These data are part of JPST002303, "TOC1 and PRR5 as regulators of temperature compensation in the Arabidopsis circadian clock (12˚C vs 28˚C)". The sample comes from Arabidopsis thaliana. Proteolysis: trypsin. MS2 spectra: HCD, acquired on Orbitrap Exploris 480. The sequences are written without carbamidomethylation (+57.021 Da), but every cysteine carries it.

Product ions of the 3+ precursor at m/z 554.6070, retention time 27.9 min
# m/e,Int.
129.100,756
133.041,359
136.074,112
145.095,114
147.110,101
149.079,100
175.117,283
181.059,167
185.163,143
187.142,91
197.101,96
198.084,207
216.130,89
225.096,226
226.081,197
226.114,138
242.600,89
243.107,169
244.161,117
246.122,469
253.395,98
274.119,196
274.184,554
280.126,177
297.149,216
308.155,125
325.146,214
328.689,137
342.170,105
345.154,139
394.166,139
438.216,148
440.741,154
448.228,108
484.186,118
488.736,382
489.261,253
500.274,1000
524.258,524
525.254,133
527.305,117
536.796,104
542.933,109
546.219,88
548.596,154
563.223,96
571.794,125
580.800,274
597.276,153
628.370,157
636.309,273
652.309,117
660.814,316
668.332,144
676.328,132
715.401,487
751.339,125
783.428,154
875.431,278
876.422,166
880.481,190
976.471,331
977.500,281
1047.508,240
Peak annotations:
imm(C(cam)) 133.041
y1 175.117
internal SK 216.130
b2-H2O 225.096
b2-NH3 226.081
b2 243.107
internal CL-CO 246.122
internal CL 274.119
y2 274.184
b3-NH3 325.146
b3 342.170
internal CLA 345.154
y7++ 438.216
b4-H2O 484.186
y8++ 488.736
y4 500.274
y9++ 524.258
prec-H2O+++ 548.596
y10-H2O++ 571.794
y10++ 580.800
b5-H2O 597.276
y5 628.370
y11-NH3++ 652.309
y11++ 660.814
y6 715.401
y7 875.431
y8 976.471
y9 1047.508
Rank 1: QNVCLATCSKPEVR
Confidence: 99%
Could also be: none
Mods: only the fixed ones
Molecular formula: C67H116N22O23S2
Theoretical neutral mass: 1660.8025 Da
Matched intensity: 58%
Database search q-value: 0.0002
Order taken from the database: Q1-N2, P11-E12